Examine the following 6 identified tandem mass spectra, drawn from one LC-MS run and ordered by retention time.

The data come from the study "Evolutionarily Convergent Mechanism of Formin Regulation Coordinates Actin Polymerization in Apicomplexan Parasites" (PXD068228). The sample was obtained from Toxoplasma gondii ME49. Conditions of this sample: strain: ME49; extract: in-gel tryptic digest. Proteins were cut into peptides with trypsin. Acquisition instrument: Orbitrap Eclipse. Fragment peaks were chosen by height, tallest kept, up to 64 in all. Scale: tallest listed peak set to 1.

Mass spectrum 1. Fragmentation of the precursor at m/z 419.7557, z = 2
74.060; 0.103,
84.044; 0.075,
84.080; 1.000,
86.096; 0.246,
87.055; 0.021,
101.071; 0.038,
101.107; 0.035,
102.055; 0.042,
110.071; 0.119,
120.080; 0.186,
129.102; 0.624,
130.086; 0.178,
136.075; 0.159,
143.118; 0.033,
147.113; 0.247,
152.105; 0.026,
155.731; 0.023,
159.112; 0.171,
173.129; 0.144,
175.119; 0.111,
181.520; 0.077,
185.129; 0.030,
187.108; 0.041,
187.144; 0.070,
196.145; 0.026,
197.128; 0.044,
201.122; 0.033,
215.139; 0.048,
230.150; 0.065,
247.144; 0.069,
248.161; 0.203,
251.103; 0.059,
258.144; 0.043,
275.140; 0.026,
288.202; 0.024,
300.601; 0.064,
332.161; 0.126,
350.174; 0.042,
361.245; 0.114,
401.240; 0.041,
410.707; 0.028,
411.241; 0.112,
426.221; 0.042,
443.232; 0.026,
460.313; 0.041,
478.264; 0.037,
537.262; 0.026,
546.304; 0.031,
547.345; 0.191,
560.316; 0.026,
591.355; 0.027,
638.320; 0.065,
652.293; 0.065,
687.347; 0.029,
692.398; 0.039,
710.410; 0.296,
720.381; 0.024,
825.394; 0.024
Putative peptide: KYSVLTK [0.99]
Species: Toxoplasma gondii
Peaks accounted for:
74.060; 0.103 immonium T,
84.044; 0.075 none,
84.080; 1.000 immonium K-NH3,
86.096; 0.246 immonium L/I,
87.055; 0.021 none,
101.071; 0.038 none,
101.107; 0.035 a1,
102.055; 0.042 none,
110.071; 0.119 none,
120.080; 0.186 none,
129.102; 0.624 y1-H2O,
130.086; 0.178 y1-NH3,
136.075; 0.159 immonium Y,
143.118; 0.033 none,
147.113; 0.247 y1,
152.105; 0.026 none,
155.731; 0.023 none,
159.112; 0.171 none,
173.129; 0.144 none,
175.119; 0.111 none,
181.520; 0.077 none,
185.129; 0.030 none,
187.108; 0.041 none,
187.144; 0.070 none,
196.145; 0.026 none,
197.128; 0.044 none,
201.122; 0.033 none,
215.139; 0.048 none,
230.150; 0.065 y2-H2O,
247.144; 0.069 none,
248.161; 0.203 y2,
251.103; 0.059 none,
258.144; 0.043 none,
275.140; 0.026 b2-NH3,
288.202; 0.024 none,
300.601; 0.064 none,
332.161; 0.126 none,
350.174; 0.042 none,
361.245; 0.114 y3,
401.240; 0.041 int. SVLT,
410.707; 0.028 none,
411.241; 0.112 precursor-NH3^2+,
426.221; 0.042 none,
443.232; 0.026 none,
460.313; 0.041 y4,
478.264; 0.037 b4,
537.262; 0.026 none,
546.304; 0.031 none,
547.345; 0.191 y5,
560.316; 0.026 none,
591.355; 0.027 b5,
638.320; 0.065 none,
652.293; 0.065 none,
687.347; 0.029 none,
692.398; 0.039 b6,
710.410; 0.296 y6,
720.381; 0.024 none,
825.394; 0.024 none

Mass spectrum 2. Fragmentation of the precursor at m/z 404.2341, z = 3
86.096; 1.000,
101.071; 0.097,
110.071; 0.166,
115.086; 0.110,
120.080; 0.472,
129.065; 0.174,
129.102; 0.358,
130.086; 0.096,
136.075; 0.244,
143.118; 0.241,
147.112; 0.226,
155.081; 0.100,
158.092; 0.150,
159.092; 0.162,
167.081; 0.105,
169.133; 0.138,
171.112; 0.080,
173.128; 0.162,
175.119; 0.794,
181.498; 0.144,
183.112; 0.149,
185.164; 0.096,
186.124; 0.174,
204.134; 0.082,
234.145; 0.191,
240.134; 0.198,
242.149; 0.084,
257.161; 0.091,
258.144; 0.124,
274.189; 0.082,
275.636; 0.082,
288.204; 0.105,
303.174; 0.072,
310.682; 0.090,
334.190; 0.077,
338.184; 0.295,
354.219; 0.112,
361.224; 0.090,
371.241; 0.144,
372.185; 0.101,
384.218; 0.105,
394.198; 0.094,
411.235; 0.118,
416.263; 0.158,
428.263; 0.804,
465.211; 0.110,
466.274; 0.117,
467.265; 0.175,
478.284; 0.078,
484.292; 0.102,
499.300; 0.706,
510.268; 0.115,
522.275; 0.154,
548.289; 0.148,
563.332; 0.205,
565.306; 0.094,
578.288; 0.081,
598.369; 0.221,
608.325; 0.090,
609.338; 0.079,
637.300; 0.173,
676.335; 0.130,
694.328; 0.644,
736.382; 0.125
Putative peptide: EKNLQVAGPVR [0.99]
Species: Toxoplasma gondii
Peaks accounted for:
86.096; 1.000 immonium L/I,
101.071; 0.097 immonium Q,
110.071; 0.166 none,
115.086; 0.110 none,
120.080; 0.472 none,
129.065; 0.174 int. AG,
129.102; 0.358 none,
130.086; 0.096 none,
136.075; 0.244 none,
143.118; 0.241 int. VA-CO,
147.112; 0.226 none,
155.081; 0.100 int. GP,
158.092; 0.150 y1-NH3,
159.092; 0.162 none,
167.081; 0.105 none,
169.133; 0.138 none,
171.112; 0.080 int. VA,
173.128; 0.162 none,
175.119; 0.794 y1,
181.498; 0.144 none,
183.112; 0.149 none,
185.164; 0.096 none,
186.124; 0.174 y3^2+,
204.134; 0.082 none,
234.145; 0.191 none,
240.134; 0.198 b2-H2O,
242.149; 0.084 int. LQ,
257.161; 0.091 y2-NH3,
258.144; 0.124 b2,
274.189; 0.082 y2,
275.636; 0.082 none,
288.204; 0.105 none,
303.174; 0.072 none,
310.682; 0.090 none,
334.190; 0.077 none,
338.184; 0.295 none,
354.219; 0.112 y3-NH3,
361.224; 0.090 y10^3+,
371.241; 0.144 y3,
372.185; 0.101 b3,
384.218; 0.105 none,
394.198; 0.094 none,
411.235; 0.118 y4-NH3,
416.263; 0.158 none,
428.263; 0.804 y4,
465.211; 0.110 none,
466.274; 0.117 none,
467.265; 0.175 b4-H2O,
478.284; 0.078 none,
484.292; 0.102 int. KNLQ,
499.300; 0.706 y5,
510.268; 0.115 none,
522.275; 0.154 none,
548.289; 0.148 none,
563.332; 0.205 none,
565.306; 0.094 none,
578.288; 0.081 none,
598.369; 0.221 y6,
608.325; 0.090 none,
609.338; 0.079 none,
637.300; 0.173 none,
676.335; 0.130 none,
694.328; 0.644 none,
736.382; 0.125 none

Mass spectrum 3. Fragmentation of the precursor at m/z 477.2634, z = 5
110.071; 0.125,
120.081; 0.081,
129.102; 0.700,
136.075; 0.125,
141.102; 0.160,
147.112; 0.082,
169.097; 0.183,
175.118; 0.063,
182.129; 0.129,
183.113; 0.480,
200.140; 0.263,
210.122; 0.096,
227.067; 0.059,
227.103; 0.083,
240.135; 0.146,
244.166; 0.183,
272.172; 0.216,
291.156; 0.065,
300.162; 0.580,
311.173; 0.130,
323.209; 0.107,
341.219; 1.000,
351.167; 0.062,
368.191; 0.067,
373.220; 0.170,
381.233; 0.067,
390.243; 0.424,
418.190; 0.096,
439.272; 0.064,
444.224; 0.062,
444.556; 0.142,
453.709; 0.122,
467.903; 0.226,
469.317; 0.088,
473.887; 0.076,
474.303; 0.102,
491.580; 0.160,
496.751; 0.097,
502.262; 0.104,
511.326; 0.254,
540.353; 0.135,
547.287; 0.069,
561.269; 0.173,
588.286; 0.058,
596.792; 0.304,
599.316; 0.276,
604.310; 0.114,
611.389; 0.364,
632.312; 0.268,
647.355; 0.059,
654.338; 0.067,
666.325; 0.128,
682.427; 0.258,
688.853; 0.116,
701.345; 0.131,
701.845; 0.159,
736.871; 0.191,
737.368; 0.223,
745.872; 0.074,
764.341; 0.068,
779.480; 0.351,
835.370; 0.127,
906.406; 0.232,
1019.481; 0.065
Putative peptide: QVASAKPASNHQEAALPAAAKPPK [0.90]
Species: Toxoplasma gondii
Peaks accounted for:
110.071; 0.125 immonium H,
120.081; 0.081 none,
129.102; 0.700 y1-H2O,
136.075; 0.125 none,
141.102; 0.160 none,
147.112; 0.082 y1,
169.097; 0.183 none,
175.118; 0.063 none,
182.129; 0.129 none,
183.113; 0.480 none,
200.140; 0.263 a2,
210.122; 0.096 b2-H2O,
227.067; 0.059 none,
227.103; 0.083 none,
240.135; 0.146 int. PAA,
244.166; 0.183 y2,
272.172; 0.216 none,
291.156; 0.065 none,
300.162; 0.580 none,
311.173; 0.130 int. PAAA,
323.209; 0.107 y3-H2O,
341.219; 1.000 y3,
351.167; 0.062 none,
368.191; 0.067 b4-H2O,
373.220; 0.170 none,
381.233; 0.067 none,
390.243; 0.424 y8^2+,
418.190; 0.096 none,
439.272; 0.064 none,
444.224; 0.062 none,
444.556; 0.142 none,
453.709; 0.122 none,
467.903; 0.226 none,
469.317; 0.088 y4,
473.887; 0.076 none,
474.303; 0.102 none,
491.580; 0.160 none,
496.751; 0.097 none,
502.262; 0.104 none,
511.326; 0.254 none,
540.353; 0.135 y5,
547.287; 0.069 none,
561.269; 0.173 none,
588.286; 0.058 none,
596.792; 0.304 none,
599.316; 0.276 none,
604.310; 0.114 none,
611.389; 0.364 y6,
632.312; 0.268 none,
647.355; 0.059 none,
654.338; 0.067 none,
666.325; 0.128 b13-NH3^2+,
682.427; 0.258 y7,
688.853; 0.116 none,
701.345; 0.131 b14-H2O^2+,
701.845; 0.159 b14-NH3^2+,
736.871; 0.191 b15-H2O^2+,
737.368; 0.223 b15-H2O^2+ isotope,
745.872; 0.074 b15^2+,
764.341; 0.068 none,
779.480; 0.351 y8,
835.370; 0.127 none,
906.406; 0.232 none,
1019.481; 0.065 none

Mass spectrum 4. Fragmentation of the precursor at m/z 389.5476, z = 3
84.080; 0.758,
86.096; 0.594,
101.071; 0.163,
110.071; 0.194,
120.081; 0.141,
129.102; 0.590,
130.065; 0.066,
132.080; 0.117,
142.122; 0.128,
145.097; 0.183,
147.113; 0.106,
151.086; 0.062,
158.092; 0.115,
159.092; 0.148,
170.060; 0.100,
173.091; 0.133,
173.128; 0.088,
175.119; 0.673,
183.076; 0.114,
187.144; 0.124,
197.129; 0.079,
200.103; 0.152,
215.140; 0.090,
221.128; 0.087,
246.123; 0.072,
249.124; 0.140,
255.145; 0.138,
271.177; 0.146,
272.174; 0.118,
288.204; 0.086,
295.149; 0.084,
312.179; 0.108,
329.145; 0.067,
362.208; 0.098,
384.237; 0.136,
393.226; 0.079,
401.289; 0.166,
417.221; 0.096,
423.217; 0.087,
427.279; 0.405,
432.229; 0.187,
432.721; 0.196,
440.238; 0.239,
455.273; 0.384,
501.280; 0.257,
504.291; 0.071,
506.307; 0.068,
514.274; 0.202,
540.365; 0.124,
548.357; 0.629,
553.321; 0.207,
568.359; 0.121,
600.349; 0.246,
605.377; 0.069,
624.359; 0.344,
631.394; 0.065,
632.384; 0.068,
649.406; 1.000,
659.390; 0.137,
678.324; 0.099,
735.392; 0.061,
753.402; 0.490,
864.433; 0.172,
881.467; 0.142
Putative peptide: LTAQEALQHR [0.99]
Species: Toxoplasma gondii
Peaks accounted for:
84.080; 0.758 none,
86.096; 0.594 immonium L/I,
101.071; 0.163 immonium Q,
110.071; 0.194 immonium H,
120.081; 0.141 none,
129.102; 0.590 none,
130.065; 0.066 none,
132.080; 0.117 none,
142.122; 0.128 none,
145.097; 0.183 none,
147.113; 0.106 none,
151.086; 0.062 none,
158.092; 0.115 y1-NH3,
159.092; 0.148 none,
170.060; 0.100 none,
173.091; 0.133 none,
173.128; 0.088 none,
175.119; 0.673 y1,
183.076; 0.114 none,
187.144; 0.124 a2,
197.129; 0.079 b2-H2O,
200.103; 0.152 none,
215.140; 0.090 b2,
221.128; 0.087 none,
246.123; 0.072 none,
249.124; 0.140 none,
255.145; 0.138 none,
271.177; 0.146 none,
272.174; 0.118 none,
288.204; 0.086 none,
295.149; 0.084 y2-NH3,
312.179; 0.108 y2,
329.145; 0.067 int. AQE,
362.208; 0.098 none,
384.237; 0.136 none,
393.226; 0.079 none,
401.289; 0.166 none,
417.221; 0.096 none,
423.217; 0.087 none,
427.279; 0.405 none,
432.229; 0.187 y7-H2O^2+,
432.721; 0.196 y7-NH3^2+,
440.238; 0.239 y3,
455.273; 0.384 none,
501.280; 0.257 none,
504.291; 0.071 none,
506.307; 0.068 none,
514.274; 0.202 none,
540.365; 0.124 none,
548.357; 0.629 none,
553.321; 0.207 y4,
568.359; 0.121 none,
600.349; 0.246 none,
605.377; 0.069 none,
624.359; 0.344 y5,
631.394; 0.065 none,
632.384; 0.068 none,
649.406; 1.000 none,
659.390; 0.137 none,
678.324; 0.099 none,
735.392; 0.061 y6-H2O,
753.402; 0.490 y6,
864.433; 0.172 y7-NH3,
881.467; 0.142 y7
Probable second peptide in the scan: RLNAIVTQPR/3 at m/z 389.90, with y2 272.174, b3 384.237, b4 455.273, y4 501.280, b5 568.359, y5 600.349

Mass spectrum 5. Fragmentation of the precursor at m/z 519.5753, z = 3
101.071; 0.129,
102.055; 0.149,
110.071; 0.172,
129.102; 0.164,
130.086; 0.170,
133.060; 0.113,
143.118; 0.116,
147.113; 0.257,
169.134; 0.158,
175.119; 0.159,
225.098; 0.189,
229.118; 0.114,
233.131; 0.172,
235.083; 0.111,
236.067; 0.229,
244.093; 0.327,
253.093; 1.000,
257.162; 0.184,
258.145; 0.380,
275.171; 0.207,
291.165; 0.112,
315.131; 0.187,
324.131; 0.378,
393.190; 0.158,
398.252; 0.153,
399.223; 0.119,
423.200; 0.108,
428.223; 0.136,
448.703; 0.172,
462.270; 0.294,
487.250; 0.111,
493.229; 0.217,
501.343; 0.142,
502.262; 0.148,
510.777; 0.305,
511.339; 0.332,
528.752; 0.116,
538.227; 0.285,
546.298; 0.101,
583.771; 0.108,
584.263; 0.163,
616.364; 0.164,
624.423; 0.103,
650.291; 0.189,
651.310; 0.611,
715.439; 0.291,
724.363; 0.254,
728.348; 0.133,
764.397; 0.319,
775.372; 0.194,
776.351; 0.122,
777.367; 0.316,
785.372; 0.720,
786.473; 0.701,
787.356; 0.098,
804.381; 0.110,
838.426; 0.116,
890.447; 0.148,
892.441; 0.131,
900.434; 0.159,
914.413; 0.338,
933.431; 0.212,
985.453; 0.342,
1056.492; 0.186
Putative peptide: SGIDQAAEGGGWHGSK [0.99]
Species: Toxoplasma gondii
Peaks accounted for:
101.071; 0.129 immonium Q,
102.055; 0.149 immonium E,
110.071; 0.172 immonium H,
129.102; 0.164 y1-H2O,
130.086; 0.170 y1-NH3,
133.060; 0.113 none,
143.118; 0.116 none,
147.113; 0.257 y1,
169.134; 0.158 none,
175.119; 0.159 none,
225.098; 0.189 none,
229.118; 0.114 none,
233.131; 0.172 none,
235.083; 0.111 none,
236.067; 0.229 none,
244.093; 0.327 int. EGG,
253.093; 1.000 none,
257.162; 0.184 none,
258.145; 0.380 b3,
275.171; 0.207 none,
291.165; 0.112 y3,
315.131; 0.187 int. DQA,
324.131; 0.378 none,
393.190; 0.158 y8^2+,
398.252; 0.153 none,
399.223; 0.119 none,
423.200; 0.108 none,
428.223; 0.136 y4,
448.703; 0.172 y9-H2O^2+,
462.270; 0.294 none,
487.250; 0.111 none,
493.229; 0.217 y10^2+,
501.343; 0.142 none,
502.262; 0.148 none,
510.777; 0.305 none,
511.339; 0.332 none,
528.752; 0.116 y11^2+,
538.227; 0.285 none,
546.298; 0.101 none,
583.771; 0.108 y12-H2O^2+,
584.263; 0.163 y12-NH3^2+,
616.364; 0.164 none,
624.423; 0.103 none,
650.291; 0.189 y13^2+,
651.310; 0.611 none,
715.439; 0.291 none,
724.363; 0.254 none,
728.348; 0.133 y7,
764.397; 0.319 none,
775.372; 0.194 none,
776.351; 0.122 none,
777.367; 0.316 none,
785.372; 0.720 y8,
786.473; 0.701 none,
787.356; 0.098 none,
804.381; 0.110 none,
838.426; 0.116 none,
890.447; 0.148 none,
892.441; 0.131 none,
900.434; 0.159 none,
914.413; 0.338 y9,
933.431; 0.212 none,
985.453; 0.342 y10,
1056.492; 0.186 y11

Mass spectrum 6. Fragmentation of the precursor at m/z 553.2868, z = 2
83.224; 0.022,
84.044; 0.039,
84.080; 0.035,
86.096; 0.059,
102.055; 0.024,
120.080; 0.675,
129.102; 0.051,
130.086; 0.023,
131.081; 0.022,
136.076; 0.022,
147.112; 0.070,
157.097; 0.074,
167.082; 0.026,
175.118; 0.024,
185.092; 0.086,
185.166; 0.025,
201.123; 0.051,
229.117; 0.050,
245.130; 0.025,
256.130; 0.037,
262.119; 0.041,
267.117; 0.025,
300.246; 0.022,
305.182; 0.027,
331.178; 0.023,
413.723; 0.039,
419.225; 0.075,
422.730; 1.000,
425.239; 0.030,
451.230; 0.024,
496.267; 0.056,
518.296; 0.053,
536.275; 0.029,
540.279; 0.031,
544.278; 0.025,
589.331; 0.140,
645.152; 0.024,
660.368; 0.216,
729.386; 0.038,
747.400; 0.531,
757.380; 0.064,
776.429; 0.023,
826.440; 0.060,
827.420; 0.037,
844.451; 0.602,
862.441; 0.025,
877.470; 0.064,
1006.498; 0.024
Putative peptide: GGFPSAAVNGTK [0.99]
Species: Toxoplasma gondii
Peaks accounted for:
83.224; 0.022 none,
84.044; 0.039 none,
84.080; 0.035 immonium K-NH3,
86.096; 0.059 none,
102.055; 0.024 none,
120.080; 0.675 immonium F,
129.102; 0.051 y1-H2O,
130.086; 0.023 y1-NH3,
131.081; 0.022 none,
136.076; 0.022 none,
147.112; 0.070 y1,
157.097; 0.074 int. PS-CO,
167.082; 0.026 int. PS-H2O,
175.118; 0.024 none,
185.092; 0.086 int. PS,
185.166; 0.025 none,
201.123; 0.051 none,
229.117; 0.050 none,
245.130; 0.025 int. FP,
256.130; 0.037 int. PSA,
262.119; 0.041 b3,
267.117; 0.025 none,
300.246; 0.022 none,
305.182; 0.027 y3,
331.178; 0.023 none,
413.723; 0.039 y9-H2O^2+,
419.225; 0.075 y4,
422.730; 1.000 y9^2+,
425.239; 0.030 none,
451.230; 0.024 none,
496.267; 0.056 y10^2+,
518.296; 0.053 y5,
536.275; 0.029 none,
540.279; 0.031 int. PSAAVN,
544.278; 0.025 precursor-H2O^2+,
589.331; 0.140 y6,
645.152; 0.024 none,
660.368; 0.216 y7,
729.386; 0.038 y8-H2O,
747.400; 0.531 y8,
757.380; 0.064 none,
776.429; 0.023 none,
826.440; 0.060 y9-H2O,
827.420; 0.037 y9-NH3,
844.451; 0.602 y9,
862.441; 0.025 none,
877.470; 0.064 none,
1006.498; 0.024 none